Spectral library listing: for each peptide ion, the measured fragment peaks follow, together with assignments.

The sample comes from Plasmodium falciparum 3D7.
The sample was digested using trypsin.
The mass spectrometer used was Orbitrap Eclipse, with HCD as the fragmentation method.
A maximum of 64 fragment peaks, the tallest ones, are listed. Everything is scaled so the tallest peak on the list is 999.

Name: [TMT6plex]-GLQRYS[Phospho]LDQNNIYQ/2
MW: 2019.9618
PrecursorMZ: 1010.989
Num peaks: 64
110.071 112
136.076 501 Y immonium
147.076 312 y1+
181.580 120
188.160 83
200.139 101
229.093 95 int. NN
230.170 703 whole tag
235.119 77
287.192 202 b1+
310.140 193 y2+
342.722 258
372.281 148 a2+
376.276 224
400.276 243 b2+
410.256 76
458.764 346
475.345 90
492.795 299
501.309 181
515.307 89 b7-H3PO4++
523.820 138
528.335 276 b3+
536.827 107
545.361 139
564.307 83
572.820 999 b8-H3PO4++
581.825 396
612.404 88
622.852 96
636.849 200 b9-H3PO4++
639.414 93
642.414 177
667.409 308 b4-NH3+
679.873 165
684.436 118 b4+
685.358 77
693.870 424 b10-H3PO4++
702.876 167
728.382 196
736.895 377
741.886 83
742.379 199
745.900 100
750.892 705 b11-H3PO4++
759.897 317
784.924 104
793.436 132
819.504 100
830.472 124 b5-NH3+
899.494 133
916.520 145 b6-H3PO4+
917.506 78
984.583 112
986.505 85
987.502 140
1001.609 78
1127.604 207
1144.631 341 b8-H3PO4+
1162.641 167
1343.646 87
1472.778 107
1500.774 116 b11-H3PO4+
1585.864 85
Reliability: 99%

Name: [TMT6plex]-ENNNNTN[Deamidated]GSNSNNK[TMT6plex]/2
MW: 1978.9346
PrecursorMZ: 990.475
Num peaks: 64
112.051 145
136.062 749
152.057 623
153.041 40
173.149 41
176.995 40
181.580 147
186.153 63
188.159 46
193.050 22
212.066 32
229.167 22
230.170 999 whole tag
232.083 24
247.197 22
248.078 33
307.032 67
312.049 93
313.243 47
330.060 102
330.271 26
331.218 133 a1+
331.254 68
345.197 36
348.070 61
359.213 163 b1+
376.239 29
376.276 159 y1+
385.043 26
403.053 33
410.026 25
428.036 45
445.260 39 a2+
473.256 105 b2+
473.293 33 y2-NH3+
490.283 26
490.319 117 y2+
524.058 31
559.304 64 a3+
587.299 98 b3+
587.335 25 y3-NH3+
604.327 22
604.362 101 y3+
656.320 30
673.348 28 a4+
691.393 95 y4+
701.341 122 b4+
771.383 25
805.435 22 y5+
815.385 83 b5+
871.416 30
888.436 24 a6+
892.466 28 y6+
916.432 63 b6+
932.465 67 y7-NH3+
934.441 27
949.489 259 y7+
972.951 24
981.962 45 parent-NH3++
1014.432 85 b7-NH3+
1031.459 157 b7+
1047.489 21 y8-NH3+
1064.516 68 y8+
1165.564 26 y9+
Reliability: 99%